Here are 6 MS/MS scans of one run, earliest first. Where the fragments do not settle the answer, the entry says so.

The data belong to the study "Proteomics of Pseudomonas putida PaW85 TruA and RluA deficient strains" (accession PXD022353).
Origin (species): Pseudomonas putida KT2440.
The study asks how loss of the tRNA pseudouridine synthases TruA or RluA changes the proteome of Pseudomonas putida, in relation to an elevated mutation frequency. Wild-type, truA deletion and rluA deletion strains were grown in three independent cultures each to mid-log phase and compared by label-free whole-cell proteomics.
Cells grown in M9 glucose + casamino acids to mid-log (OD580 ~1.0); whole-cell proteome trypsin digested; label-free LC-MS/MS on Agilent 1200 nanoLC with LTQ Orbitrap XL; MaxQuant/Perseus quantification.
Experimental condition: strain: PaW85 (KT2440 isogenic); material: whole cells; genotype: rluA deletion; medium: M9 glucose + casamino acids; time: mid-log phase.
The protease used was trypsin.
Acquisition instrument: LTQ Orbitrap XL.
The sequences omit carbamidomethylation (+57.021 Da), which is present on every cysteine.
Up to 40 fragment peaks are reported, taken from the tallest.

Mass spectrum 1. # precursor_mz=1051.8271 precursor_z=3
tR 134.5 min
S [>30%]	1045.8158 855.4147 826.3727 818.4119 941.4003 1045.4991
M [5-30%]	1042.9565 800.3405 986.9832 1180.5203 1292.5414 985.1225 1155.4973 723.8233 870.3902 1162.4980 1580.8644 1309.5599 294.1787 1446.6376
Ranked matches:
#1 AETATDAAHQRVEGVVAHEYFHNWSGNR picked at isotope +1 (uncertain, 60%)
Identified fragments: 1045.8158: precursor-NH3³⁺; 818.4119: b16²⁺; 1045.4991: precursor-H2O³⁺; 986.9832: b19²⁺; 1180.5203: y9; 1292.5414: y10-NH3; 723.8233: y11²⁺; 870.3902: y7; 1446.6376: y11

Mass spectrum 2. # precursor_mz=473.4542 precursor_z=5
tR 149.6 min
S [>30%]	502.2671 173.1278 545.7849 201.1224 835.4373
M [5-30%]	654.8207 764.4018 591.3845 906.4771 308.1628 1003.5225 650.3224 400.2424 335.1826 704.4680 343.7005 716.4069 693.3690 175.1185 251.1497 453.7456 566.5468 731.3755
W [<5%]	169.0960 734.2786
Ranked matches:
#1 VSLIHFDKLSMSPAAADRFQK picked at isotope +2 (probable, 90%)
Monoisotopic mass: 2360.2311 Da | Intensity explained: 79% | From protein: Uncharacterized protein (PP_3627, Q88GU0) | Location: 6-26 | Organism: Pseudomonas putida
Identified fragments: 502.2671: y9²⁺; 173.1278: internal-SL-CO; 545.7849: y10²⁺; 201.1224: internal-SL; 835.4373: y7; 654.8207: y12²⁺; 764.4018: y6; 906.4771: y8; 1003.5225: y9; 650.3224: y17³⁺; 335.1826: y9³⁺; 693.3690: y5; 251.1497: internal-IH; 453.7456: y8²⁺; 169.0960: b2-H2O

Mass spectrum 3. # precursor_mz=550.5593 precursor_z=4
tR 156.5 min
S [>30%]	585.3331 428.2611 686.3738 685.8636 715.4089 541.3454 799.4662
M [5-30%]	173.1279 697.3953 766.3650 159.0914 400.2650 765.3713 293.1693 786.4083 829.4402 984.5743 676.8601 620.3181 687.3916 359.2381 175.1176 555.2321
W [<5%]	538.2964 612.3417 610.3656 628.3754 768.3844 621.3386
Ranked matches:
#1 RASILSSIEEQGKLTPELAR picked at isotope +1 (secure, 99%)
Monoisotopic mass: 2197.2066 Da | Intensity explained: 77% | From protein: Transcriptional accessory protein (yhgF, Q88R88) | Location: 155-174 | Organism: Pseudomonas putida
Identified fragments: 585.3331: y5; 428.2611: b4; 686.3738: y6; 685.8636: y12²⁺; 715.4089: b7; 541.3454: b5; 799.4662: y7; 697.3953: b7-H2O; 400.2650: a4; 293.1693: y5²⁺; 829.4402: y15²⁺; 984.5743: y9; 676.8601: y12-H2O²⁺; 359.2381: y3; 175.1176: y1; 612.3417: y11-H2O²⁺; 610.3656: b6-H2O; 628.3754: b6; 621.3386: y11²⁺

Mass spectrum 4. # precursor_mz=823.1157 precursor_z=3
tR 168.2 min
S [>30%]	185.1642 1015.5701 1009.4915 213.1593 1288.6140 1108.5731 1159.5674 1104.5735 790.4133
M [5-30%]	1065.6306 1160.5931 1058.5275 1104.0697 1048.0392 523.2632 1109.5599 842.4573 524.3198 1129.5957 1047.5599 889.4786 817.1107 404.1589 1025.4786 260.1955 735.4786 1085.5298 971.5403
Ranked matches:
#1 LGRPVLVGTATIETSEHMSNLLK picked at isotope +1 (probable, 90%)
Monoisotopic mass: 2465.3312 Da | Intensity explained: 38% | From protein: Protein translocase subunit SecA (secA, Q88N69) | Location: 448-470 | Organism: Pseudomonas putida
Identified fragments: 1288.6140: y11; 1159.5674: y10; 1104.5735: b21²⁺ iso1; 1065.6306: b11; 1160.5931: b22²⁺; 1058.5275: y9; 1104.0697: b21²⁺; 842.4573: y7; 524.3198: b11-H2O²⁺; 817.1107: precursor-NH3³⁺; 260.1955: y2; 735.4786: b7

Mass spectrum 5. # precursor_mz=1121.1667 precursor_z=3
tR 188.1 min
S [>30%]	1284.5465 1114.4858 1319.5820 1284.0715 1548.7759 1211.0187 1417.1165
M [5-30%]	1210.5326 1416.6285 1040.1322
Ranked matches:
#1 ELVDAGHAFYCFCTAEELEQMRAEQQAR picked at isotope +2 (uncertain, 60%)
Identified fragments: 1114.4858: precursor-H2O³⁺; 1319.5820: y21²⁺; 1284.0715: y20²⁺; 1210.5326: y19²⁺; 1416.6285: y23²⁺

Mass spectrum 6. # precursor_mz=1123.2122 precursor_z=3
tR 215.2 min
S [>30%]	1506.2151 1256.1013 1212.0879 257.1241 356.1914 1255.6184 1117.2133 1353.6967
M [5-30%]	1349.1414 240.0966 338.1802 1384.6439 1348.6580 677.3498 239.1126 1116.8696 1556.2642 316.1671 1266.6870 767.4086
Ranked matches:
#1 QQVPFAWSPGWNSPQAWNKFQDEVGGHLR picked at isotope +1 (uncertain, 40%)
#2 QQVPFAWSPGWNSPQAWNKFQDEVGGHIR picked at isotope +1 (outside chance, 15%)
Identified fragments for the leading candidate: 1506.2151: y26²⁺; 1212.0879: y21²⁺; 257.1241: b2; 356.1914: b3; 1255.6184: y22²⁺; 1117.2133: precursor-NH3³⁺; 240.0966: b2-NH3; 338.1802: b3-H2O; 1348.6580: y23²⁺; 239.1126: b2-H2O; 1116.8696: precursor-H2O³⁺; 316.1671: internal-PFA; 767.4086: y7